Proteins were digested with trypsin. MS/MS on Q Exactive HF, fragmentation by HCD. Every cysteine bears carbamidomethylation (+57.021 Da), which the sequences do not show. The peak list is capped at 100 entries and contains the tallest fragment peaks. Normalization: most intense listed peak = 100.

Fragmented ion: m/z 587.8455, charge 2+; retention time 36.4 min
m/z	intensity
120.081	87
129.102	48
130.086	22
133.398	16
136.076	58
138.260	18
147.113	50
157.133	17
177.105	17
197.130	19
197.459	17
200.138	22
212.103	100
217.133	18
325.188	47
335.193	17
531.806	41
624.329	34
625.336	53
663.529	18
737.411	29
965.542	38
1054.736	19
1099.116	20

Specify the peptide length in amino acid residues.
Residue count: 11.

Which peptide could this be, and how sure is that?
IPNLIAAFTSK, secure

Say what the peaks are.
immonium F at 120.08 | y1+ at 147.11 | y1-H2O+ at 129.10 | b3+ at 325.19 | y6+ at 624.33 | y7+ at 737.41 | y1-NH3+ at 130.09 | y3+ at 335.19

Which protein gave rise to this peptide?
Dihydrofolate reductase (H312_01257, A0A059F2F1), residues 13 to 23.

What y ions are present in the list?
y1, y3, y6 and y7.